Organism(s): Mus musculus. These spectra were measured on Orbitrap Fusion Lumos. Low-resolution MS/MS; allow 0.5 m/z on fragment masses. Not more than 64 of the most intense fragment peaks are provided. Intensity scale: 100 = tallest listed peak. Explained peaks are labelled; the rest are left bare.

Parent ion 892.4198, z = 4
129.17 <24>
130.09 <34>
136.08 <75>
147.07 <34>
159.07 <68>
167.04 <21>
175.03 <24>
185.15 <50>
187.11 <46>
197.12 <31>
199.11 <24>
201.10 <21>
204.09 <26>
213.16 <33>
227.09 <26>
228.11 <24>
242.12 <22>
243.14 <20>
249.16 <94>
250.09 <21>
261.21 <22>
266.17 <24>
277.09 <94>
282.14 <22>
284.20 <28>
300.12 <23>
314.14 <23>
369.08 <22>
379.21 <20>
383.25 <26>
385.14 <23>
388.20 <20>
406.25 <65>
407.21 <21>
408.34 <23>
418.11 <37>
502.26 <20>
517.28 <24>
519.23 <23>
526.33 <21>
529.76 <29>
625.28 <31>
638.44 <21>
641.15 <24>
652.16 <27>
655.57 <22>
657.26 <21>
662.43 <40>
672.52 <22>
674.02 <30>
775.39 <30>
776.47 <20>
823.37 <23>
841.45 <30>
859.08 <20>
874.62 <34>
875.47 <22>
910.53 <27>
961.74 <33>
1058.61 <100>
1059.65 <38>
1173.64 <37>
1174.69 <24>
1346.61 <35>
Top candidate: not identified
Observed mass: 3565.650 Da